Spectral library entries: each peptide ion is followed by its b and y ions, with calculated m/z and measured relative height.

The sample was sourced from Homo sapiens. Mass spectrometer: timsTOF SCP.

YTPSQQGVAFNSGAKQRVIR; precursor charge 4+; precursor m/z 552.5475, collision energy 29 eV
<peaks>
(265.118, 0.416) "b2"
(336.219, 0.391) "y5²⁺"
(387.271, 0.292) "y3"
(435.785, 0.553) "y7²⁺"
(449.203, 0.068) "b4"
(464.296, 0.658) "y8²⁺"
(507.812, 0.963) "y9²⁺"
(543.373, 0.298) "y4"
(564.833, 0.882) "y10²⁺"
(638.368, 1.000) "y11²⁺"
(671.431, 0.255) "y5"
(673.886, 0.466) "y12²⁺"
(723.420, 0.671) "y13²⁺"
(751.931, 0.379) "y14²⁺"
(762.342, 0.292) "b7"
(799.526, 0.248) "y6"
(815.960, 0.410) "y15²⁺"
(879.990, 0.130) "y16²⁺"
(923.506, 0.193) "y17²⁺"
</peaks>

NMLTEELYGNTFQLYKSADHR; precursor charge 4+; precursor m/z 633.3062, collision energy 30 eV
<peaks>
(312.178, 1.000) "y2"
(359.175, 0.281) "b3"
(427.205, 0.273) "y3"
(438.720, 0.468) "y7²⁺"
(460.222, 0.230) "b4"
(495.262, 0.518) "y8²⁺"
(498.242, 0.374) "y4"
(559.291, 0.345) "y9²⁺"
(585.274, 0.518) "y5"
(589.265, 0.446) "b5"
(632.825, 0.662) "y10²⁺"
(713.369, 0.324) "y6"
(718.308, 0.309) "b6"
(740.371, 0.367) "y12²⁺"
(768.881, 0.482) "y13²⁺"
(850.413, 0.655) "y14²⁺"
(876.432, 0.317) "y7"
(906.955, 0.374) "y15²⁺"
(971.476, 0.072) "y16²⁺"
</peaks>

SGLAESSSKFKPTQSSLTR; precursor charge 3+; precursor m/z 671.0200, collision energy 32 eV
<peaks>
(258.145, 0.651) "b3"
(282.161, 0.450) "y5²⁺"
(329.182, 0.481) "b4"
(424.211, 0.202) "b9²⁺"
(445.241, 0.729) "y8²⁺"
(458.225, 0.465) "b5"
(476.283, 0.078) "y4"
(545.257, 0.225) "b6"
(561.793, 0.589) "b11²⁺"
(563.315, 1.000) "y5"
(610.320, 0.667) "b12²⁺"
(646.870, 0.977) "y11²⁺"
(690.386, 0.558) "y12²⁺"
(691.373, 0.442) "y6"
(719.321, 0.171) "b8"
(733.902, 0.589) "y13²⁺"
(777.418, 0.876) "y14²⁺"
(792.421, 0.488) "y7"
(841.939, 0.504) "y15²⁺"
(868.447, 0.388) "b17²⁺"
(877.458, 0.698) "y16²⁺"
(889.474, 0.589) "y8"
(994.484, 0.442) "b10"
(1017.569, 0.333) "y9"
</peaks>

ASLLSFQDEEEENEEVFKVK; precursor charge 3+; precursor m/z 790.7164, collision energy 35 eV
<peaks>
(246.181, 0.439) "y2"
(272.160, 1.000) "b3"
(374.276, 0.738) "y3"
(375.231, 0.299) "y6²⁺"
(385.245, 0.366) "b4"
(472.277, 0.323) "b5"
(521.345, 0.348) "y4"
(620.413, 0.360) "y5"
(690.338, 0.213) "y11²⁺"
(747.404, 0.360) "b7"
(812.373, 0.530) "y13²⁺"
(876.402, 0.366) "y14²⁺"
(949.936, 0.689) "y15²⁺"
(992.541, 0.256) "y8"
(993.452, 0.366) "y16²⁺"
(1049.994, 0.463) "y17²⁺"
(1106.536, 0.250) "y18²⁺"
(1121.584, 0.152) "y9"
</peaks>

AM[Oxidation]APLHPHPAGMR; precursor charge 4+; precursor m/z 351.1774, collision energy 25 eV
<peaks>
(306.159, 0.164) "y2"
(334.668, 0.309) "y6²⁺"
(363.181, 0.167) "y3"
(387.170, 0.227) "b4"
(434.218, 0.535) "y4"
(436.216, 0.219) "b8²⁺"
(451.724, 0.167) "y8²⁺"
(500.254, 0.033) "b5"
(531.271, 1.000) "y5"
(765.382, 0.149) "y7"
</peaks>

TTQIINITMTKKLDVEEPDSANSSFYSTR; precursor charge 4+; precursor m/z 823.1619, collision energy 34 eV
<peaks>
(331.161, 0.546) "b3"
(337.169, 0.992) "y5²⁺"
(363.199, 1.000) "y3"
(380.685, 0.521) "y6²⁺"
(424.201, 1.000) "y7²⁺"
(444.245, 0.891) "b4"
(481.222, 0.219) "y8²⁺"
(526.262, 0.992) "y4"
(557.329, 0.353) "b5"
(560.257, 0.504) "y10²⁺"
(666.297, 0.613) "y12²⁺"
(671.372, 0.546) "b6"
(673.330, 0.908) "y5"
(760.362, 0.857) "y6"
(784.456, 0.177) "b7"
(847.394, 0.336) "y7"
(850.984, 0.336) "b15²⁺"
(885.504, 0.277) "b8"
(961.437, 0.420) "y8"
(980.027, 0.714) "b17²⁺"
(1028.553, 0.513) "b18²⁺"
(1032.474, 0.210) "y9"
(1086.067, 0.756) "b19²⁺"
(1119.506, 0.428) "y10"
(1222.123, 0.294) "b22²⁺"
</peaks>